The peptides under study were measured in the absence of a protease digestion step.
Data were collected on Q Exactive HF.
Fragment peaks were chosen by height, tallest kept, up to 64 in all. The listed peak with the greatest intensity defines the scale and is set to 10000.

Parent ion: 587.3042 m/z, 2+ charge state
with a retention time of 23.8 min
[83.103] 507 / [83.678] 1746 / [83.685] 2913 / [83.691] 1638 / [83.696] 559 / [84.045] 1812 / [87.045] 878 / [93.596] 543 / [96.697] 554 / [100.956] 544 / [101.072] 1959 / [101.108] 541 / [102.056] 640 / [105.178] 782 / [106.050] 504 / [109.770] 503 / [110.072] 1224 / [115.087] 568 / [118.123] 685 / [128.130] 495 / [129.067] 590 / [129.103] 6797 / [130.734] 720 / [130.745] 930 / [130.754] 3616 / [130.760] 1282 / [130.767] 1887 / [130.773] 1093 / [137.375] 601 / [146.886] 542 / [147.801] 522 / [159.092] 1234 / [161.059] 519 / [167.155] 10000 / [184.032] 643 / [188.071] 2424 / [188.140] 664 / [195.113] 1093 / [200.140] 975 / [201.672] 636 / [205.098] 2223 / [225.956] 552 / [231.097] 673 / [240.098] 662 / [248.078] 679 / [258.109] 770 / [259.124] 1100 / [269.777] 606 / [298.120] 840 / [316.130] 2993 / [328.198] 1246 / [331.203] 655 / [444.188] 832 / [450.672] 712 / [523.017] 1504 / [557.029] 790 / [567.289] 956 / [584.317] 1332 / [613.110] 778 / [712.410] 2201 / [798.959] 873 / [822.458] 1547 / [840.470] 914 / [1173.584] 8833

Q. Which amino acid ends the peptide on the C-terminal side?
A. W = tryptophan.

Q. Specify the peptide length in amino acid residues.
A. 9 amino acid residues.

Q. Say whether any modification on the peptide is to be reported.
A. No, there is none to report.

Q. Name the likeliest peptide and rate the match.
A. KAQQQKQEW, very high, 99%

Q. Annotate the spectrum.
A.
m/z 84.045: imm. E-18
m/z 101.072: imm. Q
m/z 101.108: a1
m/z 102.056: imm. E
m/z 159.092: imm. W
m/z 200.140: b2
m/z 205.098: y1
m/z 316.130: y2-18
m/z 328.198: b3
m/z 444.188: y3-18
m/z 567.289: b5-17
m/z 584.317: b5
m/z 712.410: b6
m/z 822.458: b7-18
m/z 840.470: b7

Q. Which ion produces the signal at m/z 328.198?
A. At m/z 328.198: b3, corresponding to the first 3 residues (KAQ), charge 1+.

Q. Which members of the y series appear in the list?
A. y1.

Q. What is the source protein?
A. Thioredoxin domain-containing protein 9 (TXNDC9, O14530), residues 57 to 65.